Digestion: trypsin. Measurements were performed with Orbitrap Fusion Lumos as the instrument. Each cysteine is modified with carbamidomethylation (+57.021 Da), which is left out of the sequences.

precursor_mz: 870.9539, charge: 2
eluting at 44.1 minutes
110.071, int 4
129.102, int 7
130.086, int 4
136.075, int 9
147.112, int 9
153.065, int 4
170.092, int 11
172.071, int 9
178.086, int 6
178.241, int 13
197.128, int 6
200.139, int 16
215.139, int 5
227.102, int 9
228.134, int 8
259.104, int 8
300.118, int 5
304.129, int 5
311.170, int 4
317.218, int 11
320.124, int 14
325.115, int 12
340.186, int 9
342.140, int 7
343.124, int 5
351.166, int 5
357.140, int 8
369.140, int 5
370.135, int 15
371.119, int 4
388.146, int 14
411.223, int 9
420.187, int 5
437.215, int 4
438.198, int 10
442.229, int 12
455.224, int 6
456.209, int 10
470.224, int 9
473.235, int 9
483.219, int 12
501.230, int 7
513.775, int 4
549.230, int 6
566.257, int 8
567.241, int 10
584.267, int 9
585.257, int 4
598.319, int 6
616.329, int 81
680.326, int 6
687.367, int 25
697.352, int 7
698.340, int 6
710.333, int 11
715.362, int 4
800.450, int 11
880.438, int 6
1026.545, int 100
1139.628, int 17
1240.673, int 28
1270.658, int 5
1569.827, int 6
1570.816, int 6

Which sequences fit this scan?
ESGNITLPELAPSN(deam)GIK
Reliability: fairly confident, 95%

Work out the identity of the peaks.
| m/z | ion |
|---|---|
| 129.102 | y1-H2O |
| 130.086 | y1-NH3 |
| 147.112 | y1 |
| 172.071 | internal-GN |
| 197.128 | internal-IT-H2O |
| 200.139 | internal-NI-CO |
| 215.139 | internal-IT |
| 227.102 | internal-PE |
| 228.134 | internal-NI |
| 259.104 | internal-SGN |
| 300.118 | internal-PSN(deam) |
| 317.218 | y3 |
| 340.186 | internal-LPE |
| 357.140 | internal-PSN(deam)G |
| 370.135 | b4-H2O |
| 371.119 | b4-NH3 |
| 388.146 | b4 |
| 411.223 | internal-PELA |
| 470.224 | internal-PSN(deam)GI |
| 473.235 | a5 |
| 483.219 | b5-H2O |
| 501.230 | b5 |
| 513.775 | y10++ |
| 584.267 | b6-H2O |
| 585.257 | b6-NH3 |
| 598.319 | y6-H2O |
| 616.329 | y6 |
| 687.367 | y7 |
| 697.352 | b7-H2O |
| 698.340 | b7-NH3 |
| 715.362 | b7 |
| 800.450 | y8 |
| 1026.545 | y10 |
| 1139.628 | y11 |
| 1240.673 | y12 |